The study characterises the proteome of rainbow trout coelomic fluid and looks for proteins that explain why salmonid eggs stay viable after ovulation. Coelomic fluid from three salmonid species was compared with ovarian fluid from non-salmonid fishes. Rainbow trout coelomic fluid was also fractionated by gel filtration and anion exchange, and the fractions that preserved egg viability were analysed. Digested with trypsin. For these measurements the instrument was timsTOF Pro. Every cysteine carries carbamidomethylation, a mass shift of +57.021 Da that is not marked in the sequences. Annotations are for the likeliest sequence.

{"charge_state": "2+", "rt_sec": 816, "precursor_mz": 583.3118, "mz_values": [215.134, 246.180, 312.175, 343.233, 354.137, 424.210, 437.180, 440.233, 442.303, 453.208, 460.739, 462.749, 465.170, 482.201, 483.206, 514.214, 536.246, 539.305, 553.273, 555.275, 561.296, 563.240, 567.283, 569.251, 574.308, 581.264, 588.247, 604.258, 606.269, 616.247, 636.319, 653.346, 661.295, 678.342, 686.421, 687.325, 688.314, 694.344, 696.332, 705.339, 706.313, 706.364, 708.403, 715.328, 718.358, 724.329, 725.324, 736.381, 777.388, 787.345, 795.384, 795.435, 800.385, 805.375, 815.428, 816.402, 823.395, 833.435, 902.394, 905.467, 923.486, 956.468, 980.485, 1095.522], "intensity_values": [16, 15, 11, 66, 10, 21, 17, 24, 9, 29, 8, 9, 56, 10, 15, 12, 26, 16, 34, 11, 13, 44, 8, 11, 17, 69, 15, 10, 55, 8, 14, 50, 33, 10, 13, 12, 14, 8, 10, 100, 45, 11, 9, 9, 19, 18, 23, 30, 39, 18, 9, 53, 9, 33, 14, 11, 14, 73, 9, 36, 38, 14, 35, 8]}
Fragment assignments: 246.180 is y2 +VK; 343.233 is y3 +P; 442.303 is y4 +V; 708.403 is y6 +EH; 795.435 is y7 +S; 923.486 is y8 +Q; 724.329 is b6; 823.395 is b7 +V; 569.251 is b5-H2O; 706.313 is b6-H2O; 805.375 is b7-H2O; 696.332 is a6; 574.308 is precursor-H2O^2; 453.208 is internal SEHV; 482.201 is internal QSEH
Shortlist:
#1 EIQSEHVPVK [very high, 99%]
Modifications: none
Calculated monoisotopic mass: 1164.6139 Da
Mass error: -4.1 ppm
Share of listed intensity explained: 25%
Precursor neutral mass: 1164.609 Da